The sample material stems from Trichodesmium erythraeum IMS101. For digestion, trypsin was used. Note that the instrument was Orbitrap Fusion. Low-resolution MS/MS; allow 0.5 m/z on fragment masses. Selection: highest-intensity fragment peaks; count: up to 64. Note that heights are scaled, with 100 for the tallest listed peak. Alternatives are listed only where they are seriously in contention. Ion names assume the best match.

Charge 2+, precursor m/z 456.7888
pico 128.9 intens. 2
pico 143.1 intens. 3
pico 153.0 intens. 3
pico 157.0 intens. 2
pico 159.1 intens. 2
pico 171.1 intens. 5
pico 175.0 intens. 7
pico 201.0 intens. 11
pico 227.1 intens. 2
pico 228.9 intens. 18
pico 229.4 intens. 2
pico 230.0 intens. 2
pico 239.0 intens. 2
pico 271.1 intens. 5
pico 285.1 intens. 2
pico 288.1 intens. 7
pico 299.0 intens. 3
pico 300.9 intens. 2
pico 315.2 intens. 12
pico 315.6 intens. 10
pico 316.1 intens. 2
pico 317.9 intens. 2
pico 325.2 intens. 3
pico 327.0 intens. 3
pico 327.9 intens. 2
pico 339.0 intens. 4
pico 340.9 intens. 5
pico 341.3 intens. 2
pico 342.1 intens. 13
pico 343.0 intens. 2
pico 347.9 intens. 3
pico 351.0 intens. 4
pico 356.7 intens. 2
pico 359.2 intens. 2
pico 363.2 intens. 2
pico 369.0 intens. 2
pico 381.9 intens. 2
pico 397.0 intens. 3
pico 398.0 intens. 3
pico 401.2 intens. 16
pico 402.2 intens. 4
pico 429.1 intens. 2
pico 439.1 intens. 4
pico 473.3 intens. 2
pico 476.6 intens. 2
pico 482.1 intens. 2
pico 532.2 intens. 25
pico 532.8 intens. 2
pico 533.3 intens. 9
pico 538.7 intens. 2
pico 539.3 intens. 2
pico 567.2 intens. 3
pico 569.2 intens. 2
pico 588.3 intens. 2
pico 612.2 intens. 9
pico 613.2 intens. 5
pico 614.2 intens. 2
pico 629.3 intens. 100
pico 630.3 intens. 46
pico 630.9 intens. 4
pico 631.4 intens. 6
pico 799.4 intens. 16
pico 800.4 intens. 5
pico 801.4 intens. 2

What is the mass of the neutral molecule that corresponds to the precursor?
911.563 Da, which is the difference m/z − 1.00728 multiplied by 2.

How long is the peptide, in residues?
Residue count: 8.

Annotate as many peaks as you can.
- y1 +R, 175.0
- y2 +L, 288.1
- y3 +I, 401.2
- y4 +M, 532.2
- y5 +P, 629.3
- y5^2, 315.2
- y7 +GI, 799.4
- b2 +LG, 171.1
- y1-H2O, 157.0
- y2-NH3, 271.1
- y5-NH3, 612.2
- b2-H2O, 153.0
- a2, 143.1
- y3+i, 402.2
- y5-NH3+i, 613.2
- y5+i, 630.3
- y7+i, 800.4

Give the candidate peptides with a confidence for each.
  LGIPMILR (99%)

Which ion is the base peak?
m/z 629.3, ion y5, the last 5 residues (PMILR), charge 1+.